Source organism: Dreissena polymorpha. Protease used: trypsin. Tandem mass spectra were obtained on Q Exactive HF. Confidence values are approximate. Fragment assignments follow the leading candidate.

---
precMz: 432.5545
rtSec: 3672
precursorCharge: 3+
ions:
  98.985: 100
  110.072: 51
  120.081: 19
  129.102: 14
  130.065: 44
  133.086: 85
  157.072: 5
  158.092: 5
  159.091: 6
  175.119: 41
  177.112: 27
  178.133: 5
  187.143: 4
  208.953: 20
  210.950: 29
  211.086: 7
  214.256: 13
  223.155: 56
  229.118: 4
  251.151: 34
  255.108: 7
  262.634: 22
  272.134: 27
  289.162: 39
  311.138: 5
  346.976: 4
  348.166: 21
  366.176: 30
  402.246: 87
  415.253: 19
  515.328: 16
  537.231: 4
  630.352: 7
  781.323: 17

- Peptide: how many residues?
  Number of residues: 10.

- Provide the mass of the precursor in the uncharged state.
  1294.642 Da, which is the difference m/z − 1.00728 multiplied by 3.

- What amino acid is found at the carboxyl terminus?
  Arginine [R].

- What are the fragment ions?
  402.246: y3
223.155: a2
110.072: imm. H
175.119: y1
289.162: y2
251.151: b2
366.176: b3
272.134: y2-NH3
348.166: b3-H2O
781.323: b6
515.328: y4
630.352: y5
159.091: imm. W
158.092: y1-NH3
229.118: int. ID

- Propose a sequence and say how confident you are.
  HIDWNDLINR 99%

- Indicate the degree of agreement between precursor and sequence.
  Theory gives m/z 432.5546; the error is then -0.1 ppm.

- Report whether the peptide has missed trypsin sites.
  Zero missed sites.

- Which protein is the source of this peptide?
  Ribosomal protein S6 kinase (DPMN_015998, A0A9D4N8U9), residues 330 to 339.

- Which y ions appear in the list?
  y1, y2, y3, y4 and y5.